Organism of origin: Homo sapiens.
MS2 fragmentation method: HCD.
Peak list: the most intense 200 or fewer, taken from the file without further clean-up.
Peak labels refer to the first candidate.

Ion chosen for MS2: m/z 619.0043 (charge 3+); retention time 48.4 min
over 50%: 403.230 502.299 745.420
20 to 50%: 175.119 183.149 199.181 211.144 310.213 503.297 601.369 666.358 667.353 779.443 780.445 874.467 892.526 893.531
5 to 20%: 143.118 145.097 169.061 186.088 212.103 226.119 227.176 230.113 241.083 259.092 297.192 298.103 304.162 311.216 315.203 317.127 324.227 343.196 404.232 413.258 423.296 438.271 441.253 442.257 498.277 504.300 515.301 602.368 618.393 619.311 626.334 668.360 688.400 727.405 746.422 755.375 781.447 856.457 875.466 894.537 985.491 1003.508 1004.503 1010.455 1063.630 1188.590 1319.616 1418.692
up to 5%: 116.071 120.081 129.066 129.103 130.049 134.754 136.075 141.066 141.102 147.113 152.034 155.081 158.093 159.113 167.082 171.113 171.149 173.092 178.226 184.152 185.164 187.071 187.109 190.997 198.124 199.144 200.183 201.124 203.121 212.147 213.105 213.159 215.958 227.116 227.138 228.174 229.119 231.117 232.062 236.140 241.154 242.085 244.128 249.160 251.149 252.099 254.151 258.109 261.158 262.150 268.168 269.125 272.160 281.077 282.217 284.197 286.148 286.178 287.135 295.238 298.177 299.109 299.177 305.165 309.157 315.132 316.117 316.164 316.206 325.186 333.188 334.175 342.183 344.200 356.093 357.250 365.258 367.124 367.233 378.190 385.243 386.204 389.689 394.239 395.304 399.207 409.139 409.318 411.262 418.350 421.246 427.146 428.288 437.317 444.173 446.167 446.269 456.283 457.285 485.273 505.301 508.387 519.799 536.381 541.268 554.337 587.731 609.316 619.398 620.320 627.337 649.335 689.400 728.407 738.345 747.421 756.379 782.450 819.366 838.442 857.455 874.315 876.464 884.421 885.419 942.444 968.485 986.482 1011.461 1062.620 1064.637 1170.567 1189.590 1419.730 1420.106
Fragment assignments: 158.093 -> y1-NH3; 159.113 -> internal-SV-CO; 169.061 -> internal-EG-H2O; 171.149 -> internal-VV-CO; 175.119 -> y1; 183.149 -> internal-LP-CO; 184.152 -> internal-LP-CO+i; 185.164 -> internal-IV-CO; 186.088 -> internal-GQ; 187.071 -> internal-EG; 187.109 -> internal-SV; 199.144 -> internal-VV; 199.181 -> a2; 200.183 -> a2+i; 201.124 -> internal-VE-CO; 203.121 -> internal-VM-CO; 211.144 -> internal-LP; 212.147 -> internal-LP+i; 213.159 -> internal-IV; 226.119 -> internal-GSV-H2O; 227.176 -> b2; 229.119 -> internal-VE; 230.113 -> internal-QE-CO; 231.117 -> internal-VM; 241.083 -> internal-EE-H2O; 242.085 -> internal-EE-H2O+i; 244.128 -> internal-GSV; 258.109 -> internal-QE; 259.092 -> internal-EE; 268.168 -> internal-SVV-H2O; 286.148 -> y2-H2O; 286.178 -> internal-SVV; 287.135 -> y2-NH3; 298.103 -> internal-EEG-H2O; 299.109 -> internal-EEG-H2O+i; 304.162 -> y2; 305.165 -> y2+i; 310.213 -> internal-PIV; 311.216 -> internal-PIV+i; 315.132 -> internal-GQE; 316.117 -> internal-EEG; 317.127 -> internal-MGQ; 324.227 -> b3; 343.196 -> internal-GSVV; 344.200 -> internal-IVM; 385.243 -> internal-SVVV; 386.204 -> y3-NH3; 403.230 -> y3; 404.232 -> y3+i; 409.318 -> a4; 423.296 -> internal-LPIV; 437.317 -> b4; 441.253 -> internal-PIVM; 442.257 -> internal-PIVM+i; 444.173 -> internal-GQEE; 485.273 -> y4-NH3; 498.277 -> internal-PIVMG; 502.299 -> y4; 503.297 -> y4+i; 504.300 -> y4+2i; 505.301 -> y4+3i; 508.387 -> a5; 536.381 -> b5; 601.369 -> y5; 602.368 -> y5+i; 626.334 -> internal-PIVMGQ; 627.337 -> internal-PIVMGQ+i; 688.400 -> y6; 689.400 -> y6+i; 727.405 -> y7-H2O; 728.407 -> y7-H2O+i; 745.420 -> y7; 746.422 -> y7+i; 747.421 -> y7+2i; 856.457 -> y8-H2O; 857.455 -> y8-H2O+i; 874.467 -> y8; 875.466 -> y8+i; 876.464 -> y8+2i; 985.491 -> y9-H2O; 1003.508 -> y9; 1004.503 -> y9+i; 1170.567 -> y11-H2O; 1188.590 -> y11; 1189.590 -> y11+i; 1319.616 -> y12; 1418.692 -> y13
Best hit: LLPIVMGQEEGSVVVER
Confidence: confident
Modifications: none
Calculated monoisotopic mass: 1853.9921 Da
Share of listed intensity explained: 64%
Taxon: Homo sapiens
Neutral mass: 1853.991 Da